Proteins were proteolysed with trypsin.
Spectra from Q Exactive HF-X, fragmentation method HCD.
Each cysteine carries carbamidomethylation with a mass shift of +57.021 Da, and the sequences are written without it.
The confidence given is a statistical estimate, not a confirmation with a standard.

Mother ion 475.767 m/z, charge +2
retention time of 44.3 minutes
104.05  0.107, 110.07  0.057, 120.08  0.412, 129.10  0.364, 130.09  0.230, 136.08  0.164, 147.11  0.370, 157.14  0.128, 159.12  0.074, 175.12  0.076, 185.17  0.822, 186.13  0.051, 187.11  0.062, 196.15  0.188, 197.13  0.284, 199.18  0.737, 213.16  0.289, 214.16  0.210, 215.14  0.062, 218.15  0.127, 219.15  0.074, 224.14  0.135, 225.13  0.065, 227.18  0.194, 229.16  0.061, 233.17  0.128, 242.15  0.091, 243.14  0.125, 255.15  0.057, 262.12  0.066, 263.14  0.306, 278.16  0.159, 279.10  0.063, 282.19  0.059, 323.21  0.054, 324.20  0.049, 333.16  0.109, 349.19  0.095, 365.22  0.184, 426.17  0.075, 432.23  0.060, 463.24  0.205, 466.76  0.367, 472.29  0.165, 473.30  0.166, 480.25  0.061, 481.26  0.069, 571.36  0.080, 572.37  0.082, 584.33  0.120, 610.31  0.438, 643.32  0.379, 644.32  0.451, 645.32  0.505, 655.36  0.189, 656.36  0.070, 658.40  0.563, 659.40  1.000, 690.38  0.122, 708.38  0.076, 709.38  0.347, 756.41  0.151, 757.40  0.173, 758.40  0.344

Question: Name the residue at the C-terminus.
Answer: K, that is, lysine.

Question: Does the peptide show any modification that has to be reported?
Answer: The answer is no.

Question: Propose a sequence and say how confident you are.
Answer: {"QLVFNAMK": "almost certain, 99%"}

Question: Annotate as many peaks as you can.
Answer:
610.31 y_5
120.08 immonium F
147.11 y_1
466.76 parent-H2O^2
129.10 y_1-H2O
709.38 y_6
130.09 y_1-NH3
214.16 a_2
463.24 y_4
655.36 b_6-H2O
278.16 y_2
224.14 b_2-H2O
584.33 b_5-H2O
333.16 int(FNA)
104.05 immonium M
349.19 y_3
242.15 b_2
225.13 b_2-NH3
432.23 int(VFNA)
323.21 b_3-H2O
324.20 b_3-NH3

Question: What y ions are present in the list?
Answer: y1, y2, y3, y4, y5 and y6.

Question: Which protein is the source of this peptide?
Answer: LacI family transcriptional regulator (BTBSAS_20211, A0A1D2KQB7, Brochothrix thermosphacta), residues 34 to 41.

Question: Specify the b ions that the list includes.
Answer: b2.